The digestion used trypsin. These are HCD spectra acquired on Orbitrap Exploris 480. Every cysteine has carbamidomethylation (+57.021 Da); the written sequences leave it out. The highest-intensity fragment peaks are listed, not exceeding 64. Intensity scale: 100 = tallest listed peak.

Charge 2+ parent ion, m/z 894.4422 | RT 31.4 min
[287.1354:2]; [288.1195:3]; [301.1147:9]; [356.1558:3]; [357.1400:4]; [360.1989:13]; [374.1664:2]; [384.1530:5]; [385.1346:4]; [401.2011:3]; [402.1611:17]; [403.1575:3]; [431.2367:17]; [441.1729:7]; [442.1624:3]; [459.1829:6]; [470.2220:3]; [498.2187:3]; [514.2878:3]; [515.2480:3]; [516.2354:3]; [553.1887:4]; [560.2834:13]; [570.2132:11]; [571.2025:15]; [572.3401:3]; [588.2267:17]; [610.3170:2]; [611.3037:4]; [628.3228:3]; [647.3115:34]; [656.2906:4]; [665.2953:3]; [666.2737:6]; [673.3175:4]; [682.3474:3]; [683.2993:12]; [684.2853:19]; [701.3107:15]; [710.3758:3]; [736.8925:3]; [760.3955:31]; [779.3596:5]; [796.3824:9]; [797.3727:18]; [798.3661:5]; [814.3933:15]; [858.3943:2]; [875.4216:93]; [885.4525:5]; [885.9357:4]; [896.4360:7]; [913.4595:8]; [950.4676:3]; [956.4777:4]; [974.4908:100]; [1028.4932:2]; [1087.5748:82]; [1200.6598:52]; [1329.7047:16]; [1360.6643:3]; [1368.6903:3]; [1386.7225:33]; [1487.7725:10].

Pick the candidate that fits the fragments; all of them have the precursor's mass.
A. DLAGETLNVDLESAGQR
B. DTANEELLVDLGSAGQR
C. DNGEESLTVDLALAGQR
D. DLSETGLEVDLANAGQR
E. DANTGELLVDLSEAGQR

E
Tally of matched b and y ions: 9 for A, 5 for B, 2 for C, 2 for D and 20 for E.

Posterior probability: 99%
Peaks accounted for: 360.1989 -> y3 | 431.2367 -> y4 | 560.2834 -> y5 | 647.3115 -> y6 | 760.3955 -> y7 | 875.4216 -> y8 | 974.4908 -> y9 | 1087.5748 -> y10 | 1200.6598 -> y11 | 1329.7047 -> y12 | 1386.7225 -> y13 | 1487.7725 -> y14 | 301.1147 -> b3 | 402.1611 -> b4 | 459.1829 -> b5 | 588.2267 -> b6 | 701.3107 -> b7 | 814.3933 -> b8 | 913.4595 -> b9 | 1028.4932 -> b10 | 858.3943 -> y8-NH3 | 956.4777 -> y9-H2O | 384.1530 -> b4-H2O | 385.1346 -> b4-NH3 | 441.1729 -> b5-H2O | 570.2132 -> b6-H2O | 571.2025 -> b6-NH3 | 683.2993 -> b7-H2O | 684.2853 -> b7-NH3 | 796.3824 -> b8-H2O | 797.3727 -> b8-NH3 | 896.4360 -> b9-NH3 | 374.1664 -> a4 | 673.3175 -> a7 | 885.9357 -> precursor-NH3^2 | 287.1354 -> ANT internal | 288.1195 -> TGE internal | 401.2011 -> TGEL internal